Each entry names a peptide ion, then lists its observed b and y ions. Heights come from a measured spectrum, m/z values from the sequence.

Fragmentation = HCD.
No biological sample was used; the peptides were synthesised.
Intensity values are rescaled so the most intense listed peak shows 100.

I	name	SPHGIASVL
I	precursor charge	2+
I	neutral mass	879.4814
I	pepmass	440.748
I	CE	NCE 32
Ion m/z      Height       Ion
132.102      100.0        y1
231.170      8.2          y2
322.151      8.7          b3
379.172      10.6         b4
492.257      11.5         b5
563.294      28.3         b6
650.326      50.0         b7
END

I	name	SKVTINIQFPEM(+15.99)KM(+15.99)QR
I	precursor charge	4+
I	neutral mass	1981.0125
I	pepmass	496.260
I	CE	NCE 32
Ion m/z      Height       Ion
175.119      10.6         y1
216.134      15.6         b2
303.178      6.5          y2
315.203      6.9          b3
317.818      7.9          y7+++
322.192      6.5          b6++
363.175      8.4          y5++
378.734      7.9          b7++
416.250      27.9         b4
427.697      5.4          y6++
450.213      9.0          y3
476.223      100.0        y7++
529.334      19.6         b5
549.757      72.3         y8++
578.308      7.6          y4
613.786      16.6         y9++
643.377      42.5         b6
670.328      6.9          y10++
725.343      9.5          y5
727.350      6.3          y11++
756.461      12.9         b7
854.386      7.8          y6
884.520      3.8          b8
951.439      24.8         y7
1098.507     4.3          y8
END

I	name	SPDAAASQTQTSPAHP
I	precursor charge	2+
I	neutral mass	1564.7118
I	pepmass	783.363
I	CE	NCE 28
Ion m/z      Height       Ion
116.071      2.4          y1
185.092      12.0         b2
253.130      16.2         y2
300.119      42.0         b3
324.167      4.2          y3
371.156      63.2         b4
421.219      72.9         y4
442.193      81.4         b5
508.251      39.9         y5
513.230      63.4         b6
562.770      1.5          y11++
600.262      16.1         b7
609.299      29.4         y6
633.807      5.1          y13++
691.321      1.3          y14++
725.831      56.9         b15++
728.321      19.5         b8
737.358      20.4         y7
739.847      15.6         y15++
829.369      9.8          b9
838.405      50.7         y8
957.427      9.9          b10
966.464      28.5         y9
1053.496     100.0        y10
1058.475     11.1         b11
1124.533     91.8         y11
1145.507     16.0         b12
1195.570     44.6         y12
1266.607     12.9         y13
1313.597     5.2          b14
1381.634     10.9         y14
END

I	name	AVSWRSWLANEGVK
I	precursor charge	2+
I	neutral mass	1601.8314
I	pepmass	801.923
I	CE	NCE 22
Ion m/z      Height       Ion
147.113      93.6         y1
171.113      20.1         b2
303.203      100.0        y3
546.288      36.4         y5
617.325      50.9         y6
673.354      32.7         y11++
679.336      72.2         b12++
716.870      60.4         y12++
728.870      30.8         b13++
766.404      26.5         y13++
986.521      47.7         b8
1057.558     47.5         b9
1300.643     99.6         b11
1357.665     27.0         b12
1456.733     71.6         b13
END

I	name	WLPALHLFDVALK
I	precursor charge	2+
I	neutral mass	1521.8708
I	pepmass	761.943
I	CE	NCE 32
Ion m/z      Height       Ion
147.113      8.2          y1
260.197      6.6          y2
300.171      8.5          b2
331.234      4.3          y3
397.223      1.0          b3
430.302      8.9          y4
468.261      2.3          b4
471.774      8.2          y8++
528.316      8.4          y9++
545.329      2.9          y5
563.835      6.4          y10++
581.345      1.5          b5
612.361      100.0        y11++
668.903      6.3          y12++
692.398      10.7         y6
718.404      1.5          b6
805.482      14.4         y7
831.488      1.1          b7
942.541      19.3         y8
978.556      0.6          b8
1055.625     7.6          y9
1093.583     1.1          b9
1126.662     4.1          y10
1192.651     1.5          b10
1223.715     37.4         y11
1263.688     2.6          b11
1336.799     0.4          y12
1376.772     0.7          b12
END

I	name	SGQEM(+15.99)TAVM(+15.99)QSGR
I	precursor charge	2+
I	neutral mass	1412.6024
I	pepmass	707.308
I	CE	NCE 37
Ion m/z      Height       Ion
145.061      30.6         b2
175.119      11.2         y1
232.140      23.2         y2
273.119      45.4         b3
319.172      38.4         y3
347.171      2.0          y6++
402.162      25.9         b4
447.231      48.3         y4
549.197      1.5          b5
594.266      100.0        y5
650.245      1.7          b6
693.335      62.5         y6
721.282      5.4          b7
764.372      57.7         y7
865.420      66.7         y8
1012.455     20.9         y9
1141.498     12.9         y10
END

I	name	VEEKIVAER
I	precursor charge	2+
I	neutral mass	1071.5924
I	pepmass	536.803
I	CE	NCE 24
Ion m/z      Height       Ion
175.119      27.5         y1
229.118      42.7         b2
304.162      2.8          y2
358.161      22.2         b3
358.227      7.0          y6++
375.199      23.9         y3
422.748      100.0        y7++
474.267      58.8         y4
486.256      15.4         b4
487.269      37.6         y8++
587.351      72.5         y5
599.340      25.9         b5
698.408      10.5         b6
715.446      32.2         y6
769.445      2.3          b7
844.489      50.7         y7
898.488      18.4         b8
973.531      2.3          y8
END

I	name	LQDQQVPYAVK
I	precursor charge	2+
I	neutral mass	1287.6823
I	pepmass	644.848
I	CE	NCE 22
Ion m/z      Height       Ion
147.113      15.1         y1
242.150      75.4         b2
246.181      10.2         y2
317.218      8.4          y3
357.177      16.4         b3
466.764      0.7          y8++
480.282      3.2          y4
485.235      10.2         b4
524.277      3.8          y9++
577.334      97.7         y5
588.306      22.1         y10++
613.294      14.2         b5
676.403      26.5         y6
712.362      34.3         b6
804.461      17.7         y7
809.415      1.1          b7
932.520      13.5         y8
972.479      2.7          b8
1043.516     5.8          b9
1047.547     100.0        y9
1142.584     8.5          b10
1175.605     1.1          y10
END

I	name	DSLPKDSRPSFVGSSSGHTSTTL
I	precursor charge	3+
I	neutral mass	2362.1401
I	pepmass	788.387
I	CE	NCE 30
Ion m/z      Height       Ion
132.102      10.1         y1
203.066      55.6         b2
233.150      33.2         y2
450.233      10.7         b8++
522.277      15.2         y5
656.325      35.5         b6
659.336      18.6         y6
716.357      13.3         y7
824.402      11.7         b16++
852.913      35.0         b17++
854.418      26.3         y17++
890.421      26.3         y9
911.932      22.9         y18++
921.442      27.7         b18++
971.966      10.0         b19++
975.979      22.6         y19++
977.453      11.5         y10
1015.482     29.2         b20++
1024.506     100.0        y20++
1034.475     28.8         y11
END